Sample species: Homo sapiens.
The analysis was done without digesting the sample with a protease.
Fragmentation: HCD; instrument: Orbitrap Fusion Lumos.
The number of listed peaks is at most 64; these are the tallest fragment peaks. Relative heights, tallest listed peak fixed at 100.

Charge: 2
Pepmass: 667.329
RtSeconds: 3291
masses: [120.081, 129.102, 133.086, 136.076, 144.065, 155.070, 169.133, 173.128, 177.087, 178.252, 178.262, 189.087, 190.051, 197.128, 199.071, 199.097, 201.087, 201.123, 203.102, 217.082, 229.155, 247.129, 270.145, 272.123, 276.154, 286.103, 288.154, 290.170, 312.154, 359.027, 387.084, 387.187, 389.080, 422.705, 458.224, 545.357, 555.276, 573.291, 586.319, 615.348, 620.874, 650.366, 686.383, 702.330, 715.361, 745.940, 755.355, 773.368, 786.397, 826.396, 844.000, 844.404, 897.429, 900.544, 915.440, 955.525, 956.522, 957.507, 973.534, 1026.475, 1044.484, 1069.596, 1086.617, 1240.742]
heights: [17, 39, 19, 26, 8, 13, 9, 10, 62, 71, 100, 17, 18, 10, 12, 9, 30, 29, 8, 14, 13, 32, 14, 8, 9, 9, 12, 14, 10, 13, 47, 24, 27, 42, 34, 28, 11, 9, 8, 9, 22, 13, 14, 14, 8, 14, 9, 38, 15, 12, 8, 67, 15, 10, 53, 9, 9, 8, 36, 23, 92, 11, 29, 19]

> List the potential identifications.
[+42.0106]-SEKSVEAAAELSA (prob. 85%) or SEK[+42.0106]SVEAAAELSA (prob. 10%)

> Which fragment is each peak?
1044.484: b10, 844.404: b8, 177.087: y2, 915.440: b9, 422.705: b8^2+, 773.368: b7, 458.224: b9^2+, 387.187: b3, 1026.475: b10-H2O, 897.429: b9-H2O, 702.330: b6, 290.170: y3, 826.396: b8-H2O, 555.276: b5-H2O, 755.355: b7-H2O, 573.291: b5, 272.123: int. EAA

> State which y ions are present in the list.
y2 and y3.

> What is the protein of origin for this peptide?
Parathymosin (PTMS, P20962), residues 2 to 14.

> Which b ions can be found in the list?
b3, b5, b6, b7, b8, b9 and b10.

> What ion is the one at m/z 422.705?
The peak at m/z 422.705 is the ion b8^2+, which here means the first 8 residues (SEKSVEAA), charge 2+.